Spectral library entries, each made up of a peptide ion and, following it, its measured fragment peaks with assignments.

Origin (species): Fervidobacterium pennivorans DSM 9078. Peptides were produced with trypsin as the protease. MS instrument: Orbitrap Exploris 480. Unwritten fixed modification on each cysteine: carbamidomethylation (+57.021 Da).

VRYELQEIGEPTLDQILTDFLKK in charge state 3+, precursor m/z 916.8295
[120.080] 0.13 "b2-NH3 2+", [129.102] 0.30 "y1-H2O"
[143.118] 0.11 "IG-CO internal", [147.113] 0.12 "y1"
[171.112] 0.34 "IG internal", [181.097] 0.11 "PT-H2O internal"
[187.144] 0.08 "TL-CO internal", [199.108] 0.13 "PT internal"
[200.139] 0.11, [201.124] 0.07
[215.139] 0.08 "TL internal", [226.543] 0.60
[226.574] 0.14, [228.134] 0.31
[244.093] 0.07 "DQ internal", [275.208] 0.09 "y2"
[284.196] 0.14, [300.155] 0.07 "EIG internal"
[341.219] 0.07, [357.177] 0.09 "LDQ internal"
[378.202] 0.08, [395.220] 0.07 "b6 2+"
[398.240] 0.27, [427.220] 0.18 "PTLD internal"
[459.737] 0.10 "b7 2+", [466.303] 0.07
[511.324] 0.11, [535.360] 0.07 "y4"
[548.284] 0.09 "b4", [555.276] 0.09 "PTLDQ internal"
[650.373] 0.09, [661.371] 0.12 "b5"
[718.392] 0.08, [733.390] 0.07
[751.434] 0.19 "y6", [766.439] 0.27 "y13 2+"
[789.423] 0.19 "b6", [848.415] 0.07
[864.518] 0.39 "y7", [918.467] 0.61 "b7"
[949.468] 0.20, [952.464] 0.07
[977.601] 0.20 "y8", [983.593] 0.19
[985.586] 0.07, [1016.580] 0.25
[1031.549] 0.30 "b8", [1088.581] 0.26 "b9"
[1099.621] 0.08, [1105.661] 0.15 "y9"
[1119.584] 0.17, [1176.598] 0.49
[1189.612] 0.19 "a10", [1217.614] 1.00 "b10"
[1220.685] 0.31 "y10", [1222.677] 0.07
[1323.662] 0.69, [1333.755] 0.11
[1434.814] 0.10 "y12", [1436.737] 0.17
[1531.876] 0.28 "y13", [1550.782] 0.08
[1643.835] 0.07 "b14", [1717.928] 0.07 "y15"
Probability: 99%

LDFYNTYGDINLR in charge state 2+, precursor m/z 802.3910
[120.081] 1.00 "imm(F)", [129.102] 0.10
[136.075] 0.31 "imm(Y)", [147.112] 0.03
[175.119] 0.15 "y1", [183.113] 0.05
[199.108] 0.03, [200.139] 0.04 "IN-CO internal"
[201.123] 0.11 "a2", [216.098] 0.06 "NT internal"
[226.558] 0.06, [228.134] 0.07 "IN internal"
[229.118] 0.32 "b2", [233.092] 0.03
[235.107] 0.05 "DF-CO internal", [263.102] 0.05 "DF internal"
[270.123] 0.02, [278.113] 0.09 "YN internal"
[280.164] 0.02, [281.111] 0.02
[283.144] 0.18 "FY-CO internal", [288.202] 0.04 "y2"
[311.138] 0.06 "FY internal", [330.183] 0.02
[347.158] 0.02, [361.149] 0.03 "YNT-H2O internal"
[376.186] 0.20 "b3", [379.160] 0.03 "YNT internal"
[380.157] 0.02, [385.216] 0.04 "y3-NH3"
[402.246] 0.07 "y3", [403.216] 0.10
[425.182] 0.04 "FYN internal", [426.165] 0.02 "DFY internal"
[493.242] 0.03, [494.231] 0.02
[511.255] 0.04, [515.329] 0.24 "y4"
[524.267] 0.02 "y9-H2O 2+", [524.757] 0.03 "y9-NH3 2+"
[628.297] 0.03, [630.358] 0.05 "y5"
[687.378] 0.44 "y6", [727.371] 0.09
[840.456] 0.04, [850.440] 0.45 "y7"
[907.462] 0.02, [933.473] 0.04 "y8-H2O"
[940.921] 0.03, [951.488] 0.39 "y8"
[954.499] 0.10, [963.458] 0.02
[1010.516] 0.03, [1031.484] 0.02
[1047.522] 0.09 "y9-H2O", [1048.509] 0.21 "y9-NH3"
[1065.531] 0.54 "y9", [1111.563] 0.03
[1149.527] 0.02, [1210.585] 0.02 "y10-H2O"
[1211.572] 0.09 "y10-NH3", [1228.593] 0.24 "y10"
[1375.670] 0.06 "y11", [1490.693] 0.03 "y12"
Probability: 99%

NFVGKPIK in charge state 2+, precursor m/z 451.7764
[120.081] 0.55 "imm(F)", [129.066] 0.02
[129.102] 0.28 "y1-H2O", [130.065] 0.11
[130.086] 0.14 "y1-NH3", [136.075] 0.06
[143.118] 0.04, [147.113] 0.27 "y1"
[148.076] 0.03, [158.093] 0.01
[172.076] 0.02, [175.087] 0.10
[175.119] 0.09, [183.149] 0.08 "PI-CO internal"
[186.124] 0.10 "GK internal", [191.119] 0.01
[211.144] 0.08 "PI internal", [217.098] 0.17
[219.149] 0.09 "FV-CO internal", [226.533] 0.04
[226.565] 0.10, [234.124] 1.00 "a2"
[245.092] 0.03 "b2-NH3", [247.144] 0.02 "FV internal"
[260.197] 0.04 "y2", [262.117] 0.25 "b2"
[283.176] 0.02 "GKP internal", [285.194] 0.03 "VGK internal"
[288.203] 0.04, [302.150] 0.02
[321.223] 0.05 "y6 2+", [339.240] 0.06 "y3-H2O"
[340.165] 0.01, [343.178] 0.02 "b3-H2O"
[344.157] 0.02 "b3-NH3", [357.250] 0.56 "y3"
[361.187] 0.09 "b3", [367.232] 0.02
[379.232] 0.02, [382.244] 0.02 "VGKP internal"
[394.756] 0.04 "y7 2+", [399.748] 0.07
[424.249] 0.01, [434.251] 0.01
[434.754] 0.02, [442.245] 0.02
[443.262] 0.04 "prec-NH3 2+", [467.334] 0.02 "y4-H2O"
[485.346] 0.03 "y4", [495.331] 0.06
[504.277] 0.03, [524.254] 0.02
[524.349] 0.02, [539.291] 0.01
[542.366] 0.39 "y5", [552.350] 0.03
[622.357] 0.02, [623.426] 0.02
[641.434] 0.56 "y6", [643.448] 0.02
[651.417] 0.07, [652.402] 0.04
[788.495] 0.04 "y7", [798.488] 0.13
Probability: 99%

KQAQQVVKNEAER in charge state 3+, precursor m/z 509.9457
[120.081] 0.09 "b2-H2O 2+", [129.102] 1.00
[130.087] 0.09, [136.076] 0.03
[143.118] 0.03, [147.113] 0.22
[158.092] 0.03 "y1-NH3", [175.119] 0.25 "y1"
[187.071] 0.06, [198.087] 0.06
[200.103] 0.07, [202.083] 0.04
[216.098] 0.08, [226.154] 0.03
[226.559] 0.08, [233.094] 0.04
[239.150] 0.03 "b2-H2O", [240.135] 0.08 "b2-NH3"
[245.124] 0.07, [258.146] 0.03
[275.207] 0.04, [294.181] 0.15
[310.180] 0.07, [328.158] 0.05
[345.148] 0.03, [363.161] 0.06
[372.263] 0.03, [373.693] 0.07 "y6 2+"
[375.200] 0.07 "y3", [381.215] 0.05
[456.254] 0.04 "b4", [473.273] 0.05
[474.241] 0.06, [491.263] 0.29
[492.250] 0.48, [500.764] 0.04
[501.280] 0.08, [504.261] 0.11
[504.606] 0.10, [516.316] 0.05
[528.284] 0.03 "y9-NH3 2+", [530.310] 0.04
[567.289] 0.06 "b5-NH3", [584.316] 0.08 "b5"
[592.314] 0.03 "y10-NH3 2+", [618.284] 0.30 "y5"
[632.326] 0.05, [636.339] 0.14 "y11 2+"
[666.357] 0.06 "b6-NH3", [683.376] 0.09 "b6"
[691.366] 0.05 "y12-H2O 2+", [691.856] 0.11 "y12-NH3 2+"
[694.362] 0.03, [694.863] 0.03
[700.370] 0.07 "y12 2+", [702.411] 0.04
[746.378] 0.30 "y6", [760.417] 0.08
[782.455] 0.05 "b7", [802.428] 0.06
[845.448] 0.25 "y7", [889.465] 0.04
[944.515] 0.09 "y8", [1072.579] 0.07 "y9"
Probability: 99%

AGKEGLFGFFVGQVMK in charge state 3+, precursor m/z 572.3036
[120.081] 1.00 "b3-H2O 2+", [129.102] 0.10 "y1-H2O"
[130.086] 0.03 "y1-NH3", [136.076] 0.04
[147.113] 0.06 "y1", [157.133] 0.04
[159.092] 0.03, [177.102] 0.06 "FG-CO internal"
[183.149] 0.02, [186.087] 0.07 "GQ internal"
[186.124] 0.02 "GK internal", [205.097] 0.03 "FG internal"
[211.144] 0.02, [219.149] 0.07 "FV-CO internal"
[226.535] 0.08, [226.567] 0.11
[247.144] 0.03 "FV internal", [257.161] 0.02 "b3"
[264.661] 0.02, [267.149] 0.04 "FF-CO internal"
[278.153] 0.08 "y2", [282.181] 0.02
[283.140] 0.02, [285.156] 0.13 "VGQ internal"
[295.145] 0.02 "FF internal", [315.684] 0.02
[338.194] 0.03, [377.221] 0.06 "y3"
[380.193] 0.07, [383.229] 0.03
[384.226] 0.02 "VGQV internal", [432.225] 0.02 "FVGQ internal"
[440.239] 0.05, [488.251] 0.02 "y4-NH3"
[505.277] 0.02 "y4", [506.306] 0.02
[508.280] 0.04, [528.312] 0.02 "a6"
[530.280] 0.02, [531.291] 0.02
[538.293] 0.02 "b6-H2O", [545.273] 0.02 "y5-NH3"
[556.309] 0.05 "b6", [562.301] 0.25 "y5"
[579.346] 0.02, [613.326] 0.02
[614.325] 0.02, [632.335] 0.02
[658.361] 0.02, [661.371] 0.22 "y6"
[663.368] 0.03, [703.372] 0.03 "b7"
[732.408] 0.02 "a8", [742.389] 0.02 "b8-H2O"
[760.398] 0.11 "b8", [789.470] 0.03
[808.437] 0.13 "y7", [879.471] 0.02 "a9"
[907.469] 0.08 "b9", [918.506] 0.03
[955.510] 0.02 "y8", [1012.532] 0.03 "y9"
[1015.552] 0.02, [1054.532] 0.02 "b10"
Probability: 99%